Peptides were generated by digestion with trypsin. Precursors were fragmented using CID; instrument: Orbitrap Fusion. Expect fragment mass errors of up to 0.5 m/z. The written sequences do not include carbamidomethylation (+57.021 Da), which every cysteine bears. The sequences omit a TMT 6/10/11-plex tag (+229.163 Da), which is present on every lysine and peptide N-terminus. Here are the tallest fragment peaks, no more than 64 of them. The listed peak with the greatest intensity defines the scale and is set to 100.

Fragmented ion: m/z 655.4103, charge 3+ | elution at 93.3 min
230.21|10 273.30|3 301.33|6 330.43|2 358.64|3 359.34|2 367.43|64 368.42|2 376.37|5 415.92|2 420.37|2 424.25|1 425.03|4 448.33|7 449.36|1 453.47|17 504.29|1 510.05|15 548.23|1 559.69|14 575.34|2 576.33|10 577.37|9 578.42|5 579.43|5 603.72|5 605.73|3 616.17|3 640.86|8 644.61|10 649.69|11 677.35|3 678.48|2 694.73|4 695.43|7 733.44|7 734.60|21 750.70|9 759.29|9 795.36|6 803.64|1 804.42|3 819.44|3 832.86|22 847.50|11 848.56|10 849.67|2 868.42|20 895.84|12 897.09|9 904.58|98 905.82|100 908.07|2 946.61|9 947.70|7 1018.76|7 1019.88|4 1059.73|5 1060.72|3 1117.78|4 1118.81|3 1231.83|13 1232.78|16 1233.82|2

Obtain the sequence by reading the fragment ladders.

Neutral precursor mass: 1963.209 Da, from m/z 655.4103 at charge 3+.

Beginning at water plus a proton (19.018), read the y ions from the C-terminus:
y1 376.37: +357.35 = K(+229.16)
y2 733.44: +357.07 = K(+229.16)
y4 905.82: +172.38 = possibly A + T, or D + G
y5 1018.76: +112.94 = L/I
y6 1117.78: +99.02 = V
Gap between the last y ion and the whole peptide (MH+): 846.44 = an unresolved gap

Starting from a proton (1.007), the b series reads from the N-terminus:
b1 301.33: +300.32 = A with the terminal +229.16
b2 448.33: +147.00 = F
b3 576.33: +128.00 = Q
b4 677.35: +101.02 = T
b5 734.60: +57.25 = G
b6 847.50: +112.90 = L/I
b7 946.61: +99.11 = V
b8 1059.73: +113.12 = L/I
b10 1231.83: +172.10 = possibly A + T, or D + G
From the final b ion to the full peptide (MH+, water subtracted): 714.38 = maybe K(+229.16) + K(+229.16)

Result: AFQTGLVL{172.10}KK, incomplete where a mass is shown. L = Leu or Ile.

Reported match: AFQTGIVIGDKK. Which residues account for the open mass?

GD accounts for the 172.10 gap (calc. 172.048).
The whole peptide comes to 1963.207 Da, against 1963.209 measured.

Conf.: 0.99
Matched peaks: 273.30 -> a1, 301.33 -> b1, 367.43 -> y2++, 376.37 -> y1, 448.33 -> b2, 449.36 -> b2 isotope, 453.47 -> y4++, 510.05 -> y5++, 559.69 -> y6++, 576.33 -> b3, 616.17 -> y7++, 644.61 -> y8++, 649.69 -> p-H2O+++, 677.35 -> b4, 678.48 -> b4 isotope, 733.44 -> y2, 734.60 -> b5, 759.29 -> y10++, 795.36 -> b11++, 832.86 -> y11++, 847.50 -> b6, 905.82 -> y4, 946.61 -> b7, 947.70 -> b7 isotope, 1018.76 -> y5, 1019.88 -> y5 isotope, 1059.73 -> b8, 1060.72 -> b8 isotope, 1117.78 -> y6, 1118.81 -> y6 isotope, 1231.83 -> b10